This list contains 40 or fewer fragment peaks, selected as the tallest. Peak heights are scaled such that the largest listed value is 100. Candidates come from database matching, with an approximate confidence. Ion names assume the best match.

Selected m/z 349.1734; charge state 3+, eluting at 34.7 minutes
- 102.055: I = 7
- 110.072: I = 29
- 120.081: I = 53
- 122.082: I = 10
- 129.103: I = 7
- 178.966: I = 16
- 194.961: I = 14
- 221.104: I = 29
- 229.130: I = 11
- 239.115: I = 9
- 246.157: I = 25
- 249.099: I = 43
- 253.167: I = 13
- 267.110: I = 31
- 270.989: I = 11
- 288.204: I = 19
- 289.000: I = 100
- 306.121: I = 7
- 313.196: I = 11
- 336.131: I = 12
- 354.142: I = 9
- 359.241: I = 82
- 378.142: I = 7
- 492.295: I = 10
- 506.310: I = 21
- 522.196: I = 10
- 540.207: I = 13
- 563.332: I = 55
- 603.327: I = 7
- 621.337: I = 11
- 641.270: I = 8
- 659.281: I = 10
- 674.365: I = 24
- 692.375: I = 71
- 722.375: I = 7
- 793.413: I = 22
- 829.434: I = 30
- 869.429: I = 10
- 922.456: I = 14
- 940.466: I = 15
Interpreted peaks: 359.241 y3; 692.375 y6; 563.332 y5; 120.081 imm(F); 249.099 internal EH-18; 267.110 internal EH; 829.434 y7; 110.072 imm(H); 246.157 y2; 674.365 y6-18; 506.310 y4; 940.466 y8-18; 540.207 b5; 336.131 b3-18; 229.130 y2-17; 522.196 b5-18; 239.115 internal EH-28; 354.142 b3; 102.055 imm(E)
Sequence: SEHEGFLRA [near certain, 99%]
Mods: none | Formula: C45H68N14O15 | Calculated mass: 1044.4989 Da | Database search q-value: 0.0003 | Source protein: Amyloid beta precursor like protein 1 (APLP1, P51693) | Position in protein: 305-313 | Organism: Homo sapiens | Precursor neutral mass: 1044.498 Da | Residues the ladder does not order: S1-E2, R8-A9

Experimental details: Sample source (organism): Homo sapiens. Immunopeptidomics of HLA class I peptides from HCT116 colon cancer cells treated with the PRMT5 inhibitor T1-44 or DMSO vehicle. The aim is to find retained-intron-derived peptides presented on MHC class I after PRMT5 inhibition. Sample conditions: strain: HCT116; material: colon cancer cells. Measurement was carried out with no protease digestion. Instrument = Orbitrap Fusion Lumos.